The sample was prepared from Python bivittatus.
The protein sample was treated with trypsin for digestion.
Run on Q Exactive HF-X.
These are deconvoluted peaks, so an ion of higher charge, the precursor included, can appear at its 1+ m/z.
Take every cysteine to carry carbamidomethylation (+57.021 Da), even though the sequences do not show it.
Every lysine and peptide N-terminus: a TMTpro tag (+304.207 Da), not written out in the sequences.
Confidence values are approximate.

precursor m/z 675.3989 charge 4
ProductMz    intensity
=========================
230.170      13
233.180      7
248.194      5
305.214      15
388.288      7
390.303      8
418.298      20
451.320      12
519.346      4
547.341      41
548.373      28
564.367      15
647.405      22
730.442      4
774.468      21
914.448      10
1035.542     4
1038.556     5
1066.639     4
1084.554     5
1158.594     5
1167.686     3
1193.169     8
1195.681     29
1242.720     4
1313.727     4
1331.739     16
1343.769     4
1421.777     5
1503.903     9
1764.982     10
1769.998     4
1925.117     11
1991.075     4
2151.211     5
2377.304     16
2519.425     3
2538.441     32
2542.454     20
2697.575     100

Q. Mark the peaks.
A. 305.214 cleaved tag, 451.320 y1+, 548.373 y2+, 730.442 int(PEAK), 774.468 y4+, 1066.639 b4+, 1167.686 a5+, 1195.681 b5+, 1421.777 b7+, 1503.903 y8+, 1925.117 b9+, 2151.211 b11+

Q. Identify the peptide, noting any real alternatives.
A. {"EKEAEPEAKPEPK": 0.99}